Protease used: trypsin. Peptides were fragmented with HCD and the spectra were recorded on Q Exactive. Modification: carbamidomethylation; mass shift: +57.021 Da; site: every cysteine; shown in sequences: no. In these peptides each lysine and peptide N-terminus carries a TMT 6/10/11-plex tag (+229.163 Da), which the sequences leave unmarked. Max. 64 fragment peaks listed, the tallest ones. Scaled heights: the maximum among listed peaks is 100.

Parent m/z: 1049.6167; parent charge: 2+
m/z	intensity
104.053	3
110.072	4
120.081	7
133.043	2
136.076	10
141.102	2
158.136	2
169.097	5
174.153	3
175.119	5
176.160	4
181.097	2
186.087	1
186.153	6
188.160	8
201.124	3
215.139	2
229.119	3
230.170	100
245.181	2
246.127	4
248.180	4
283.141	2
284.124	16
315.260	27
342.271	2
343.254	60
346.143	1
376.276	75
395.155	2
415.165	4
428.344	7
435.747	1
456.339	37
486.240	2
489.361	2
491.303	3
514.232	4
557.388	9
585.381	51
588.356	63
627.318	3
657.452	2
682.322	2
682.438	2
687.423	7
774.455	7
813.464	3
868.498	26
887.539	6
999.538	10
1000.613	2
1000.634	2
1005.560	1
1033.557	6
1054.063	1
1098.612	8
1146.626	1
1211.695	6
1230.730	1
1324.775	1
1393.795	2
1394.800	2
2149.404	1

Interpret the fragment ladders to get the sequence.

Precursor record: m/z 1049.6167 | charge 2+ | neutral mass 2097.219 Da.

y fragments, read from the C-terminus, starting with one water and one proton (19.018):
y1 376.276: +357.258 = K(+229.16)
y2 491.303: +115.027 = D
y3 588.356: +97.053 = P
y4 687.423: +99.067 = V
y5 774.455: +87.032 = S
y6 887.539: +113.084 = L/I
y7 1000.634: +113.095 = L/I
y9 1230.730: +230.096 = perhaps E + T, or M + V (order unknown)
End of the y ladder to MH+: 867.50 = an unread stretch

b series read N-terminus first; origin at a proton (1.007):
b1 343.254: +342.247 = L/I with the terminal +229.16
b2 456.339: +113.085 = L/I
b3 585.381: +129.042 = E
b4 682.438: +97.057 = P
b? 868.498: +186.060 = perhaps W, or A + D, or E + G (order unknown)
b? 999.538: +131.040 = M
b? 1098.612: +99.074 = V
b? 1211.695: +113.083 = L/I
b? 1324.775: +113.080 = L/I

What the steps support is LLEP[186.060 Da]MVLLSVPDK; they leave the rest open. Any L could be I.

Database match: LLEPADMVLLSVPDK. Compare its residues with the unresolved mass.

The gap of 186.060 is AD, calculated 186.064.
Peptide mass: 2097.216 Da (calculated).

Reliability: very high, 99%
What each peak is: 104.053 = immonium M, 141.102 = int. PA-CO, 169.097 = int. PA, 201.124 = int. LS, 230.170 = intact tag, 284.124 = int. PAD, 315.260 = a1, 343.254 = b1, 346.143 = int. DMV, 376.276 = y1, 415.165 = int. PADM, 428.344 = a2, 456.339 = b2, 491.303 = y2, 514.232 = int. PADMV, 557.388 = a3, 585.381 = b3, 588.356 = y3, 627.318 = int. PADMVL, 682.438 = b4, 687.423 = y4, 774.455 = y5, 868.498 = b6, 887.539 = y6, 999.538 = b7, 1000.634 = y7, 1098.612 = b8, 1211.695 = b9, 1230.730 = y9, 1324.775 = b10, 1393.795 = b11-H2O, 1394.800 = b11-H2O M+1